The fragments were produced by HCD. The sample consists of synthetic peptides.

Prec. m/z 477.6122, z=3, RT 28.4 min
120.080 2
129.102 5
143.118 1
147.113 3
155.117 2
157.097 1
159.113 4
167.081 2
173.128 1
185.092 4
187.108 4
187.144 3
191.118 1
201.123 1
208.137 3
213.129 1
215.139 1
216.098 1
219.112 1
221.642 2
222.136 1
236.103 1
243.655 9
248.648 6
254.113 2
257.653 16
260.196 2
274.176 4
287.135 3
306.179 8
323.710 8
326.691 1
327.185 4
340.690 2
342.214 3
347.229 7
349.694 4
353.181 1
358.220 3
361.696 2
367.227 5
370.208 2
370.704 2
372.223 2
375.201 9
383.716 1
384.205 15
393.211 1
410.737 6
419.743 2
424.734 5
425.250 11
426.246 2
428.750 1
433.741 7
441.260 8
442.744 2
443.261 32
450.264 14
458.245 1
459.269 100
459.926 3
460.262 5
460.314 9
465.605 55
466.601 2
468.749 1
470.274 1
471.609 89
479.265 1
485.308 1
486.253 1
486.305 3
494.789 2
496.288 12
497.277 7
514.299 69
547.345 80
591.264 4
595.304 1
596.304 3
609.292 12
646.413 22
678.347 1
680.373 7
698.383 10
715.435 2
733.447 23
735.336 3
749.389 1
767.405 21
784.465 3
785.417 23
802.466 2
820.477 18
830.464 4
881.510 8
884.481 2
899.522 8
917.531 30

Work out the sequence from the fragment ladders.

With a charge of 3+, the precursor at m/z 477.6122 amounts to 1429.815 Da as a neutral molecule.

The y series goes from the C-terminus, and its starting value is water plus a proton (19.018):
y1 147.113: +128.095 = K
y2 260.196: +113.083 = L/I
y3 347.229: +87.033 = S
y4 460.314: +113.085 = L/I
y5 547.345: +87.031 = S
y6 646.413: +99.068 = V
y7 733.447: +87.034 = S
y8 820.477: +87.030 = S
y9 917.531: +97.054 = P
What is left from the last y ion to MH+: 513.29 = a stretch that the mass alone does not identify

Reading from the N-terminal end, the b series starts at a proton (1.007):
b 342.214: +341.207 = a stretch that the mass alone does not identify
b 443.261: +101.047 = T
b 514.299: +71.038 = A
b 698.383: +184.084 = a gap that fits P + S (order open)
b 785.417: +87.034 = S
b 884.481: +99.064 = V

These steps get as far as [gap 341.207]TAPSSVSLSLK, leaving the gaps open. L stands for leucine or isoleucine, which have the same mass.

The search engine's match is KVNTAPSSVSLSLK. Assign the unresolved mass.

341.207 = KVN (calculated 341.206)
Its calculated mass is 1429.814 Da, and the precursor gives 1429.815.

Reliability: very strong, 99%
Ion assignments:
ion	m/z
y1-H2O	129.102
y1	147.113
internal PS-CO	157.097
internal SV-CO	159.113
internal PS-H2O	167.081
internal SL-CO	173.128
internal PS	185.092
internal SV	187.108
internal SL	201.123
b4-H2O^2	213.129
internal NT	216.098
b4^2	222.136
b5-H2O^2	248.648
b5^2	257.653
y2	260.196
y5^2	274.176
internal NTA	287.135
b6^2	306.179
y6^2	323.710
b7-H2O^2	340.690
b3	342.214
y3	347.229
b7^2	349.694
y7-H2O^2	358.220
y7^2	367.227
b8-H2O^2	384.205
b8^2	393.211
b4-H2O	425.250
b9-H2O^2	433.741
b9^2	442.744
b4	443.261
y9-H2O^2	450.264
y9^2	459.269
y4	460.314
precursor-H2O^3	471.609
a5	486.305
y10^2	494.789
b5-H2O	496.288
b5	514.299
y5	547.345
y6	646.413
b7-H2O	680.373
b7	698.383
y7-H2O	715.435
y7	733.447
b8-H2O	767.405
b8	785.417
y8-H2O	802.466
y8	820.477
b9	884.481
y9-H2O	899.522
y9	917.531